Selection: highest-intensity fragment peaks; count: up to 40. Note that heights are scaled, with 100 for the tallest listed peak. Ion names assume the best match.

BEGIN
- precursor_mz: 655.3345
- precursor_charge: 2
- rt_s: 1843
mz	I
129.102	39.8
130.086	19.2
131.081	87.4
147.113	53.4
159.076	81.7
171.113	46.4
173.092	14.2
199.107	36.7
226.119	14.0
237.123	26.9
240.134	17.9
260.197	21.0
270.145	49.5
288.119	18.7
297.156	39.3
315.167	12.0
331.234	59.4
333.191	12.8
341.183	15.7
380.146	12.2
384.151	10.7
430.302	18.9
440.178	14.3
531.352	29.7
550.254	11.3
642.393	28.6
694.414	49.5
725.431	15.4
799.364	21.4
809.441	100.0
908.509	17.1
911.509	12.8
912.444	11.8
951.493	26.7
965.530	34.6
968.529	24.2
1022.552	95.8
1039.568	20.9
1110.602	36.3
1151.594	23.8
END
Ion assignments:
- y1, 147.11
- y2, 260.20
- y3, 331.23
- y4, 430.30
- y5, 531.35
- y6, 694.41
- y7, 809.44
- y8, 908.51
- y9, 965.53
- y10, 1022.55
- y11, 1151.59
- b2, 159.08
- b3, 288.12
- y1-H2O, 129.10
- y1-NH3, 130.09
- b5-H2O, 384.15
- a2, 131.08
- internal-VA, 171.11
- internal-DYT, 380.15
Peptide: SAEGGVDYTVAIK, probability 99%
Modified residues: none
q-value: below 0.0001
Taxon: Flavobacterium johnsoniae
Precursor neutral mass: 1308.654 Da
Residues whose order the peaks leave open: S1-A2

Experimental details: Sample: Flavobacterium johnsoniae UW101. Sample conditions: strain: UW101; extract: SDS-PAGE gel bands, trypsin digest. enzyme=trypsin. The data come from Orbitrap Fusion Lumos.